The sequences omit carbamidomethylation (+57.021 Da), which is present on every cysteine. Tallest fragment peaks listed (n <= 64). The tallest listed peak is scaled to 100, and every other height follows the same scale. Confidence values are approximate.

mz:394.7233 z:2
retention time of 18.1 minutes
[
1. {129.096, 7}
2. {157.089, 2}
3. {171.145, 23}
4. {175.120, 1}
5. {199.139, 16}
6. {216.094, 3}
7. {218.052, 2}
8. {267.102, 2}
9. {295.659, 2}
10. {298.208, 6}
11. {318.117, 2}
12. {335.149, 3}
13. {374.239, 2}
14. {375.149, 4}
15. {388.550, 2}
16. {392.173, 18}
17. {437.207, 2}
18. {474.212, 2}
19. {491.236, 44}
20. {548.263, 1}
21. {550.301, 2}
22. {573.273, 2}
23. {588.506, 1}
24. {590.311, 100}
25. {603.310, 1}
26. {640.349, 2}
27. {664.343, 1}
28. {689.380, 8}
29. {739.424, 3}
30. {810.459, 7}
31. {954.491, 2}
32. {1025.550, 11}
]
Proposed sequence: VVVVGCR - 99%
Modifications: only the fixed ones | Chemical formula: C33H61N11O9S | Precursor mass error: -6.8 ppm | Share of listed intensity explained: 73% | Bonds covered: 6 of 6 | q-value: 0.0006 | Precursor neutral mass: 787.432 Da | Order not shown by the fragments: none
Matched peaks:
ion	m/z
y1	175.120
b2	199.139
y5++	295.659
b3	298.208
y2-NH3	318.117
y2	335.149
y3-NH3	375.149
y3	392.173
y4-NH3	474.212
y4	491.236
y5-NH3	573.273
y5	590.311
y6	689.380

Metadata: The protease used was trypsin.